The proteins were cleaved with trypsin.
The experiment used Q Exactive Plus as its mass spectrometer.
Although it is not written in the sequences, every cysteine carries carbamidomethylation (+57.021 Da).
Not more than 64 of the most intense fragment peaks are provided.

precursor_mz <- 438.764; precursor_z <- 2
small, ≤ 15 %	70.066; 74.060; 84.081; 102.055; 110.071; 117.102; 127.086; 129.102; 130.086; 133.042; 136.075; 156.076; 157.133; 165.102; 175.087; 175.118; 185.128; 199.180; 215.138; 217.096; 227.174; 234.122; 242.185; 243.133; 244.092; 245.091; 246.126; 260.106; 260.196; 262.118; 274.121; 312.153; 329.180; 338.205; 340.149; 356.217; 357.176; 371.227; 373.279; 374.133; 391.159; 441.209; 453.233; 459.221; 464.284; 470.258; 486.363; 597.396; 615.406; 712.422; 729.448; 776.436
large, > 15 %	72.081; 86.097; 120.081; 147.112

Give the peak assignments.
84.081 immonium K-NH3 | 86.097 immonium L/I | 102.055 immonium E | 120.081 immonium F | 129.102 y1-H2O | 130.086 y1-NH3 | 147.112 y1 | 199.180 II-CO internal | 215.138 a2 | 227.174 II internal | 234.122 NF-CO internal | 242.185 y2-H2O | 243.133 b2 | 244.092 EN internal | 260.196 y2 | 262.118 NF internal | 329.180 a3 | 340.149 b3-NH3 | 357.176 b3 | 373.279 y3 | 391.159 ENF internal

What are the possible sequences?
LENFIIK - 90%

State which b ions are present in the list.
b2 and b3.

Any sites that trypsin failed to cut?
Zero missed sites.

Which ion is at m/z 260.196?
The peak at m/z 260.196 is the ion y2, which here means the last 2 residues (IK), charge 1+.

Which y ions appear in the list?
y1, y2 and y3.